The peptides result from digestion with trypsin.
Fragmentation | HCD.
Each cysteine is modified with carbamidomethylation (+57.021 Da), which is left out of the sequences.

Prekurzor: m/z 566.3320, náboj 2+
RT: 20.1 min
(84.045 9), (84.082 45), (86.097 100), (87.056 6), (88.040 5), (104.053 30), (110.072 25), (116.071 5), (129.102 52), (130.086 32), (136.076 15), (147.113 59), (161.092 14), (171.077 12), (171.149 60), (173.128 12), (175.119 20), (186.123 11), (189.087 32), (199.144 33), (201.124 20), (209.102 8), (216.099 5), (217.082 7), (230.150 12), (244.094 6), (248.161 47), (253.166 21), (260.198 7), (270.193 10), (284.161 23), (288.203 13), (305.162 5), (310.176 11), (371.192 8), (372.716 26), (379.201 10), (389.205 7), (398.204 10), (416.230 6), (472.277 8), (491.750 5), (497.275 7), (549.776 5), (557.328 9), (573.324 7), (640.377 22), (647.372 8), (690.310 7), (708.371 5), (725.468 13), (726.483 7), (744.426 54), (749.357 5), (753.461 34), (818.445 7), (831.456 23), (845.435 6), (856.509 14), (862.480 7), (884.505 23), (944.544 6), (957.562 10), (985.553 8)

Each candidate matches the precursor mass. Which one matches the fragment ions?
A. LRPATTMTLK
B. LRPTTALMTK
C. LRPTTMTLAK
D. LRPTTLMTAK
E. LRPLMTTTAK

Answer B: LRPTTALMTK.

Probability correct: 99%
Explained peaks: 84.082 -> imm. K-NH3, 86.097 -> imm. L/I, 104.053 -> imm. M, 129.102 -> y1-H2O, 130.086 -> y1-NH3, 147.113 -> y1, 230.150 -> y2-H2O, 248.161 -> y2, 253.166 -> b2-NH3, 270.193 -> b2, 371.192 -> int PTTA, 379.201 -> y3, 557.328 -> parent-H2O++, 640.377 -> b6, 725.468 -> a7, 753.461 -> b7, 856.509 -> a8, 862.480 -> y8, 884.505 -> b8, 957.562 -> a9, 985.553 -> b9
Likely co-fragmented peptide: TSLSPGSGVVTK/2 at m/z 566.82, with 189.087 -> b2, 389.205 -> b4, 647.372 -> y7, 744.426 -> y8, 831.456 -> y9, 944.544 -> y10